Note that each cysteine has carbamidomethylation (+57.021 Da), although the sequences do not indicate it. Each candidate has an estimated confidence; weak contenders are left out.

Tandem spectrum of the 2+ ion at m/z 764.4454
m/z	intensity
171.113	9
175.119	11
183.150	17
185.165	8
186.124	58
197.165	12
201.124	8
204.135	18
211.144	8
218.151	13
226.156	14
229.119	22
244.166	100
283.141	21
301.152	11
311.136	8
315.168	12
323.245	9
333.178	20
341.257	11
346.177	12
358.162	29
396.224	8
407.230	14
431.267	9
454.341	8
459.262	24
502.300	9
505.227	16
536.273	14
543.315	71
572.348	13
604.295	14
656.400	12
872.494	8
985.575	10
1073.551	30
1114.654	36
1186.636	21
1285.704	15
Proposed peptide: LDGKPTFIIPIEGK (90%)
Chemical formula: C72H118N16O20
Error: +3.5 ppm
Backbone bonds with an ion: 6 of 13
Protein: Regucalcin (101745537, A0A8R2AL58)
Measured neutral mass: 1526.876 Da
Ions assigned:
186.124: y2-H2O+
201.124: a2+
204.135: y2+
229.119: b2+
301.152: internal DGK
315.168: y3-H2O+
333.178: y3+
346.177: internal PTF
396.224: b4-H2O+
459.262: internal PTFI
543.315: y5+
572.348: internal PTFII
656.400: y6+
872.494: b8+
985.575: b9+
1114.654: y10+

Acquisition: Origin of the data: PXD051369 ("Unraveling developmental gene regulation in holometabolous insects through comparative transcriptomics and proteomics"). Sample: Bombyx mori. The sample: material: whole animal; time: pupa, day 3 post-pupation; stage: pupa. The sample was digested using trypsin. Instrument and fragmentation method: Orbitrap Exploris 480, HCD.